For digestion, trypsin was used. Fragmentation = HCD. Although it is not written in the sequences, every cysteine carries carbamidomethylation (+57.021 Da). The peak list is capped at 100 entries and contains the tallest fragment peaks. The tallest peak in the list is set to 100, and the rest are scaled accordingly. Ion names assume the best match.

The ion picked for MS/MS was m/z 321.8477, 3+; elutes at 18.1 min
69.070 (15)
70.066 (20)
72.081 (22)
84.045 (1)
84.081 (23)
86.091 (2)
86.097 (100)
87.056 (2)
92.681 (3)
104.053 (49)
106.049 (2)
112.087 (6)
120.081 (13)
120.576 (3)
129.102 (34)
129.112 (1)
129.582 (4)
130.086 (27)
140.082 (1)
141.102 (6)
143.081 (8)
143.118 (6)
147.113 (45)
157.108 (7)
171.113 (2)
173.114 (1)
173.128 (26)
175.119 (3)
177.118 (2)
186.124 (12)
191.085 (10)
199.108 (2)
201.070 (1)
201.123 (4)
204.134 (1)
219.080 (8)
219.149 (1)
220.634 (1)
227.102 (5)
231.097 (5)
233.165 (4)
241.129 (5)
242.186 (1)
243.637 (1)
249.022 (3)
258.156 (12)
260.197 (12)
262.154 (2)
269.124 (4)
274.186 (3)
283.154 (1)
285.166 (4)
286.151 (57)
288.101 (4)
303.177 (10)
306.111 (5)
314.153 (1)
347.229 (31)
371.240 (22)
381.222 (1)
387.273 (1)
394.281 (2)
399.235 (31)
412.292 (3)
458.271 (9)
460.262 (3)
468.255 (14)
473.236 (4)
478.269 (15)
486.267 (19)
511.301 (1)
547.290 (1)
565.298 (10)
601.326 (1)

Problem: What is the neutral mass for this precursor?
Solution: Using (m/z − 1.00728) × 3, the mass is 962.521 Da.

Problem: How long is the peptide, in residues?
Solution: Length: 8 residues.

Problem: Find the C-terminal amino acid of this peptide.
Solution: That is lysine (K).

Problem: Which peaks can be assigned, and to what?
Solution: 147.113 -> y1 +K | 260.197 -> y2 +I | 347.229 -> y3 +S | 478.269 -> y4 +M | 565.298 -> y5 +S | 283.154 -> y5++ | 286.151 -> b2 +RE | 399.235 -> b3 +I | 486.267 -> b4 +S | 243.637 -> b4++ | 129.102 -> y1-H2O | 130.086 -> y1-NH3 | 242.186 -> y2-H2O | 460.262 -> y4-H2O | 547.290 -> y5-H2O | 269.124 -> b2-NH3 | 381.222 -> b3-H2O | 468.255 -> b4-H2O | 129.112 -> a1 | 258.156 -> a2 | 371.240 -> a3 | 458.271 -> a4 | 173.128 -> int(IS-CO) | 191.085 -> int(SM-CO) | 201.070 -> int(SM-H2O) | 201.123 -> int(IS) | 219.080 -> int(SM) | 288.101 -> int(SMS-H2O) | 306.111 -> int(SMS) | 84.045 -> imm. E-H2O | 84.081 -> imm. K-NH3 | 86.097 -> imm. L/I | 104.053 -> imm. M | 112.087 -> imm. R-NH3

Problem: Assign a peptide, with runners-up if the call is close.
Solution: REISMSIK - 0.99

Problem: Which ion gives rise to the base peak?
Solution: That's imm. L/I at m/z 86.097, in other words the immonium ion of leucine or isoleucine.

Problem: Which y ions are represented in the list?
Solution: y1, y2, y3, y4 and y5.

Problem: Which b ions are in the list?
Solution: b2, b3 and b4.